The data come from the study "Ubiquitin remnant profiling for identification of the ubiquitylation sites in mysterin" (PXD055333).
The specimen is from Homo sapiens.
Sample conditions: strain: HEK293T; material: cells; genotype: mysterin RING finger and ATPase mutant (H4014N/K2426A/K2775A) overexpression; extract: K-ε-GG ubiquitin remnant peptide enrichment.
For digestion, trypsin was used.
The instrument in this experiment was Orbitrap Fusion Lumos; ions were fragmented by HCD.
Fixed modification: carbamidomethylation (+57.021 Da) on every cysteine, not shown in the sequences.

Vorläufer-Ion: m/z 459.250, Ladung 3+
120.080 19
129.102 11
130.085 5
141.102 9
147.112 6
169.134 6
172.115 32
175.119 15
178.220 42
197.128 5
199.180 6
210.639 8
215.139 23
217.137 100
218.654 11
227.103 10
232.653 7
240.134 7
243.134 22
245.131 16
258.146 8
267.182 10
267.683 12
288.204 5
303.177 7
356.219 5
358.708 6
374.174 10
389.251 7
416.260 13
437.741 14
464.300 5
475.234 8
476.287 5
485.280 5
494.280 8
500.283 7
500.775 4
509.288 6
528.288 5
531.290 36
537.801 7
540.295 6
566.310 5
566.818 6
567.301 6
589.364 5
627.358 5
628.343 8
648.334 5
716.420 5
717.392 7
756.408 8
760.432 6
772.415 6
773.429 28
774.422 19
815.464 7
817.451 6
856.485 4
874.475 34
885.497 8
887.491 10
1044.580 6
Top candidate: MLSGLTK[GG]DLQR (confidence 99%)
Modifications: a diglycine remnant of ubiquitin on K7
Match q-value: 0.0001
Protein: Condensin complex subunit 2 (NCAPH, Q15003)
Residues the ladder does not order: M1-L2
Peak annotations: 175.119 is y1, 303.177 is y2, 416.260 is y3, 531.290 is y4, 773.429 is y5, 874.475 is y6, 437.741 is y6++, 494.280 is y7++, 1044.580 is y8, 566.310 is y9++, 245.131 is b2, 485.280 is y7-H2O++, 217.137 is a2, 240.134 is int LSG-H2O, 258.146 is int LSG